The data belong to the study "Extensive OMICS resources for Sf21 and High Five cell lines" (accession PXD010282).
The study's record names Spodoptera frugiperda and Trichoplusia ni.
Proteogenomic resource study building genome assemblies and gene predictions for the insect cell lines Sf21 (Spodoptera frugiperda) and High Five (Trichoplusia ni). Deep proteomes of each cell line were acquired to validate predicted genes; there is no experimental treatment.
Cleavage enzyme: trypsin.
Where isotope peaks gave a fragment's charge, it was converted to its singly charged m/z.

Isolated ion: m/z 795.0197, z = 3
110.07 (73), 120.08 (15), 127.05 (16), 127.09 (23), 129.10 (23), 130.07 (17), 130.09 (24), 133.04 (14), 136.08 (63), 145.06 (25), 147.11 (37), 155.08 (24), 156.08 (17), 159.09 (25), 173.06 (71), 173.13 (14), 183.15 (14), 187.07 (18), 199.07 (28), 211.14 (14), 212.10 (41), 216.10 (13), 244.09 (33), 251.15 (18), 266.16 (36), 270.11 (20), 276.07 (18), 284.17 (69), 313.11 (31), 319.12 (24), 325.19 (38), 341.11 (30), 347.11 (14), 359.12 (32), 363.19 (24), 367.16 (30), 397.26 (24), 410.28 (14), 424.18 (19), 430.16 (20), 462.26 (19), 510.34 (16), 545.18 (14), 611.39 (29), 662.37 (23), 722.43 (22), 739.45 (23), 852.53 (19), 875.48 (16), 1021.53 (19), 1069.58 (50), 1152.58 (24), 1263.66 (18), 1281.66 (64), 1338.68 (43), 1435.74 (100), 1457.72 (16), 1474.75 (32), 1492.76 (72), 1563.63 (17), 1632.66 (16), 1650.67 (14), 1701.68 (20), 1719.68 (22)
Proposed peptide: N[+0.9840]GADADC[+57.0215]WGPGPDGC[+57.0215]IQTLLHK
Assignment confidence: uncertain, 50%
Alternatives: N[+0.9840]GADADC[+57.0215]WGPGPDGC[+57.0215]LQTLLHK, uncertain, 50%
Mass alone cannot separate the I and L versions.
Peak annotations, assuming the first:
imm H: 110.07
GP-CO internal: 127.09
y1-H2O: 129.10
y1-NH3: 130.09
imm C(cam): 133.04
a2: 145.06
y1: 147.11
GP internal: 155.08
imm W: 159.09
b2: 173.06
AD internal: 187.07
GPG internal: 212.10
a3: 216.10
b3: 244.09
LH internal: 251.15
y2-H2O: 266.16
GPD internal: 270.11
DC[+57.0215] internal: 276.07
y2: 284.17
b4-H2O: 341.11
b4: 359.12
PGPD internal: 367.16
y3: 397.26
PGPDG internal: 424.18
b5: 430.16
y4: 510.34
b6: 545.18
y5: 611.39
y6-NH3: 722.43
y6: 739.45
y7: 852.53
y9: 1069.58
y11-H2O: 1263.66
y11: 1281.66
y12: 1338.68
y13: 1435.74
y14-H2O: 1474.75
y14: 1492.76